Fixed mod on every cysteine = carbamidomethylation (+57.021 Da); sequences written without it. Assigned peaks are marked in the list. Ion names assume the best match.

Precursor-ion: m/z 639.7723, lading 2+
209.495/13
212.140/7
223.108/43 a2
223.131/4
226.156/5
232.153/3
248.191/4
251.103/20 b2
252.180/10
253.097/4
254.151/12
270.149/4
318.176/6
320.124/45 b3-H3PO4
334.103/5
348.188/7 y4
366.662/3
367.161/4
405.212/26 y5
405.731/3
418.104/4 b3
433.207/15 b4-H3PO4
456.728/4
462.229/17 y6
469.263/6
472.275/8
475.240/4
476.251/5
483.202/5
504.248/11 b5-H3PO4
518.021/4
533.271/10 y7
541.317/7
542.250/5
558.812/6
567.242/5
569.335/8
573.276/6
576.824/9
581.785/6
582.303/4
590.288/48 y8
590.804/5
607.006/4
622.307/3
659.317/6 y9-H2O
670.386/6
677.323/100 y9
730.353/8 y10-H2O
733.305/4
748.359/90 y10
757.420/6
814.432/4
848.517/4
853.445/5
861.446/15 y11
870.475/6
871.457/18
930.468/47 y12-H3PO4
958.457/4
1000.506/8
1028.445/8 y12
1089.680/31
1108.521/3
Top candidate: SYS(+79.97)LASGAGGGGSK
Assignment confidence: 99%
Mods: phosphorylation on S3; Chemical formula: C49H80N15O23P; Share of listed intensity explained: 64%; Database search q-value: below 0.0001; Taxon: Homo sapiens; Neutral mass: 1277.530 Da

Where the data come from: Organism(s): Homo sapiens. SDS/TCEP lysis, SP3 digestion with Lys-C/trypsin, TiO2 then Fe-NTA phosphopeptide enrichment, high-pH C18 fractionation into 12 concatenated fractions; SILAC (light/medium/heavy) analysed on Q Exactive HF-X. Proteolysis: trypsin. Instrument used: Q Exactive HF-X. The peak lists were processed by MaxQuant, which moves fragments of known charge to their 1+ m/z.